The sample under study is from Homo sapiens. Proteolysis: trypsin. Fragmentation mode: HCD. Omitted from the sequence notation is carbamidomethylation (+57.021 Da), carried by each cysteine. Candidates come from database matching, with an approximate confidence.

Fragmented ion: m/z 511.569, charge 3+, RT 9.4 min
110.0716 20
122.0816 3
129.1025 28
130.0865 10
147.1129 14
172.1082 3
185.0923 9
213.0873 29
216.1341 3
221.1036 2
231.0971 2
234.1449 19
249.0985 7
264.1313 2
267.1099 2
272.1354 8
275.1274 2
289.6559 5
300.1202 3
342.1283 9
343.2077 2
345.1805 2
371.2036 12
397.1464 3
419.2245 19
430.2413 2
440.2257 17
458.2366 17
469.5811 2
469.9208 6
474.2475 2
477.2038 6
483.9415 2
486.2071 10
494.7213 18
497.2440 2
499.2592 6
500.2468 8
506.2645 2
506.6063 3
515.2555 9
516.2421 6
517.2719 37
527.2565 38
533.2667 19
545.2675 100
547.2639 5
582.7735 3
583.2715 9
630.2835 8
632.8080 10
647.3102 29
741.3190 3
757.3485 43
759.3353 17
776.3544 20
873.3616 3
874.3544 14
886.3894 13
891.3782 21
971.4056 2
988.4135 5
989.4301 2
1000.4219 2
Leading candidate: RDVSSPDENNGQSK (prob. 0.99)
Modifications: none
Monoisotopic mass: 1531.6863 Da
Backbone bonds with an ion: 11 of 13
Species: Homo sapiens
Measured neutral mass: 1531.685 Da
Peaks accounted for: 545.2675 b_5; 757.3485 b_7; 527.2565 b_5-H2O; 517.2719 a_5; 213.0873 internal-PD; 647.3102 y_6; 129.1025 y_1-H2O; 891.3782 y_8; 776.3544 y_7; 234.1449 y_2; 419.2245 y_4; 533.2667 y_5; 494.7213 y_9 2+; 440.2257 b_4-H2O; 458.2366 b_4; 147.1129 y_1; 874.3544 y_8-NH3; 886.3894 b_8; 371.2036 b_3; 130.0865 y_1-NH3; 486.2071 y_9-NH3 2+; 342.1283 internal-PDE; 515.2555 y_5-H2O; 185.0923 internal-SP; 272.1354 b_2; 630.2835 y_6-NH3; 516.2421 y_5-NH3; 873.3616 y_8-H2O; 216.1341 y_2-H2O; 300.1202 internal-SPD; 971.4056 y_9-NH3; 345.1805 y_3-NH3; 430.2413 a_4; 343.2077 a_3; 264.1313 b_5-H2O 2+